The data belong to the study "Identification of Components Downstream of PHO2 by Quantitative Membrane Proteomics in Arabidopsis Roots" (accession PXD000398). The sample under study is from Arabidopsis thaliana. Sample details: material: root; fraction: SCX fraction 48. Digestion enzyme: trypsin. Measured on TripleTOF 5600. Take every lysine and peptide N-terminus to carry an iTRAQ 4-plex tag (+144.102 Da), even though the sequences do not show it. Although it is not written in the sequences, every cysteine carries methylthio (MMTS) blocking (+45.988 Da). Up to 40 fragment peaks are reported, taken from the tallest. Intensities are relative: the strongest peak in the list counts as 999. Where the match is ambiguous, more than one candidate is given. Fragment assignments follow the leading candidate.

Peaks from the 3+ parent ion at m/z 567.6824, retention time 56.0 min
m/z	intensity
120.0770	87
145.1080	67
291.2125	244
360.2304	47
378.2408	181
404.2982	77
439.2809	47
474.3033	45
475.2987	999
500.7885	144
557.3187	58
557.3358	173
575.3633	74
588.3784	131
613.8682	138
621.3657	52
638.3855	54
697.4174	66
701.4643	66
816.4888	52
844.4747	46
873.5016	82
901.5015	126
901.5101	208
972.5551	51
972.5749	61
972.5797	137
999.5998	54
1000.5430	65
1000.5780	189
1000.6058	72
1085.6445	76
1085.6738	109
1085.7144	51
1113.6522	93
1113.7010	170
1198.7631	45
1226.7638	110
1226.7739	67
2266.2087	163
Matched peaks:
y3+	475.2987
y1+	291.2125
b8+	1000.5780
y2+	378.2408
b9++	557.3358
b8++	500.7885
b10++	613.8682
y4+	588.3784
b7+	901.5015
b9+	1113.6522
a7+	873.5016
whole tag	145.1080
b5+	697.4174
y5+	701.4643
a8+	972.5749
a6+	816.4888
y2-H2O+	360.2304
b6+	844.4747
Shortlist:
1. RPLEGFGVLIPSK (prob. 99%)
Mods: only the fixed ones
Formula: C74[13C]6H133N19[15N]2O19
Theoretical neutral mass: 1700.0229 Da
Backbone bonds with an ion: 8 of 12
Observed mass: 1700.025 Da
Stretches of unproven order: R1-G5